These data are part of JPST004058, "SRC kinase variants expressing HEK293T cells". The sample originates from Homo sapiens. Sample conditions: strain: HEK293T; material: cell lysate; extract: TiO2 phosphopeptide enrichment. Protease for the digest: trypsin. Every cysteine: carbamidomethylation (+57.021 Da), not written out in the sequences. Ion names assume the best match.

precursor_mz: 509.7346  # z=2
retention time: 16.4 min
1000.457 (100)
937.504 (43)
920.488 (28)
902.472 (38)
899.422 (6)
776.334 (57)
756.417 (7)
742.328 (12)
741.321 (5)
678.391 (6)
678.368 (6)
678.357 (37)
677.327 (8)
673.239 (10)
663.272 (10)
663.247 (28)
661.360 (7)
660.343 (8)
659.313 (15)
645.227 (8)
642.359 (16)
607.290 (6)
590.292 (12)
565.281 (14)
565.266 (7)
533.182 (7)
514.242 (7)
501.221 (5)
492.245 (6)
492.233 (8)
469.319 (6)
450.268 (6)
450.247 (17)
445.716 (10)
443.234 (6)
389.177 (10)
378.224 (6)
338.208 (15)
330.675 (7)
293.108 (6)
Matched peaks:
y5: 663.247
y6: 776.334
y4-H3PO4: 450.247
y5-H3PO4: 565.266
y5-H2O: 645.227
y6-H3PO4: 678.357
b3-H2O: 338.208
b5-H2O: 590.292
b6-H3PO4: 677.327
precursor-NH3(2+): 501.221
Likeliest peptide: ELIDHS(+79.97)PK [99%]
Elemental formula: C41H68N11O17P | Error: +1.4 ppm | Organism: Homo sapiens | Neutral mass: 1017.455 Da